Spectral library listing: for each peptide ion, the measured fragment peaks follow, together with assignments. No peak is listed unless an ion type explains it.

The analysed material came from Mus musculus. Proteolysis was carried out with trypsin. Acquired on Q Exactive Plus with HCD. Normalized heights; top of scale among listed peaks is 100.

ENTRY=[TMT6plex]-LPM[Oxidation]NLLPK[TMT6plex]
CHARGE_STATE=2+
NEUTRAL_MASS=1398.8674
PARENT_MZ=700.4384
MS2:
peak(230.170, 100) whole tag
peak(315.259, 39) a1
peak(343.254, 53) b1
peak(359.138, 4) internal-PM[Oxidation]N
peak(376.275, 14) y1
peak(472.222, 7) internal-PM[Oxidation]NL
peak(473.328, 92) y2
peak(529.318, 2) y7 2+
peak(586.413, 11) y3
peak(637.386, 6) b4-CH4SO
peak(668.441, 49) prec-CH4SO 2+
peak(750.470, 8) b5-CH4SO
peak(813.538, 3) y5
peak(814.468, 3) b5
peak(863.553, 7) b6-CH4SO
peak(927.556, 2) b6
peak(993.628, 15) y7-CH4SO
peak(1057.628, 4) y7
END
Reliability: probable

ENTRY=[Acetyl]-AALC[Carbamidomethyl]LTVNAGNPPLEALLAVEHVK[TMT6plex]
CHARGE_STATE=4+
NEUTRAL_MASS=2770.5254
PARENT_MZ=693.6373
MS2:
peak(110.071, 33) immonium H
peak(133.043, 23) immonium C(cam)
peak(157.133, 10) internal-AL-CO
peak(158.092, 9) internal-NA-CO
peak(173.128, 19) internal-TV-CO
peak(183.149, 23) internal-PL-CO
peak(185.091, 69) b2
peak(185.128, 14) internal-AL
peak(186.087, 25) internal-NA
peak(201.122, 14) internal-TV
peak(211.143, 15) internal-PL
peak(230.169, 40) whole tag
peak(243.108, 15) internal-NAG
peak(246.126, 31) internal-LC[Carbamidomethyl]-CO
peak(270.180, 26) a3
peak(274.121, 27) internal-LC[Carbamidomethyl]
peak(298.175, 74) b3
peak(306.704, 23) y3 2+
peak(308.195, 14) internal-PPL
peak(314.170, 10) internal-LEA
peak(315.164, 10) internal-TVN
peak(340.186, 19) internal-PLE
peak(345.158, 14) internal-ALC[Carbamidomethyl]
peak(357.158, 43) internal-C[Carbamidomethyl]LT-H2O
peak(371.226, 9) y4 2+
peak(375.168, 21) internal-C[Carbamidomethyl]LT
peak(376.274, 100) y1
peak(411.223, 28) internal-PLEA
peak(437.238, 35) internal-PPLE
peak(456.277, 9) y6 2+
peak(458.205, 17) b4
peak(475.343, 65) y2
peak(508.276, 23) internal-PPLEA
peak(512.820, 10) y7 2+
peak(516.648, 12) y12 3+
peak(524.307, 10) internal-PLEAL
peak(548.999, 49) y13 3+
peak(612.401, 54) y3
peak(621.359, 19) internal-PPLEAL
peak(654.325, 14) b6-H2O
peak(669.402, 14) y10 2+
peak(741.443, 43) y4
peak(753.393, 9) b7-H2O
peak(774.469, 40) y12 2+
peak(822.995, 98) y13 2+
peak(840.510, 31) y5
peak(911.546, 44) y6
peak(1024.626, 26) y7
peak(1137.712, 9) y8
peak(1208.748, 10) y9
END
Reliability: confident

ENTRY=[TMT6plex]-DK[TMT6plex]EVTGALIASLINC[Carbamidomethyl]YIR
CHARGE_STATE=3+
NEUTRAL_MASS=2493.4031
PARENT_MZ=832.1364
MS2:
peak(136.075, 25) immonium Y
peak(158.092, 4) y1-NH3
peak(173.127, 4) internal-VT-CO
peak(175.118, 26) y1
peak(199.180, 6) internal-LI-CO
peak(201.122, 4) internal-VT
peak(227.174, 4) internal-LI
peak(230.169, 36) whole tag
peak(242.149, 5) internal-GAL
peak(254.148, 8) internal-IAS-H2O
peak(272.159, 4) internal-IAS
peak(275.079, 7) internal-NC[Carbamidomethyl]
peak(345.196, 12) b1
peak(416.250, 30) b3 2+
peak(438.143, 4) internal-NC[Carbamidomethyl]Y
peak(451.262, 4) y3
peak(465.785, 13) b4 2+
peak(507.302, 4) b5-H2O 2+
peak(516.308, 14) b5 2+
peak(535.815, 6) b6-H2O 2+
peak(544.819, 48) b6 2+
peak(580.337, 100) b7 2+
peak(611.295, 5) y4
peak(636.879, 83) b8 2+
peak(693.421, 24) b9 2+
peak(725.336, 14) y5
peak(728.939, 16) b10 2+
peak(763.449, 12) b11-H2O 2+
peak(772.454, 9) b11 2+
peak(819.990, 6) b12-H2O 2+
peak(838.419, 17) y6
peak(951.502, 8) y7
peak(1038.535, 26) y8
peak(1088.626, 5) b6
peak(1109.571, 37) y9
peak(1159.665, 10) b7
peak(1222.655, 17) y10
peak(1272.750, 5) b8
peak(1335.735, 6) y11
END
Reliability: confident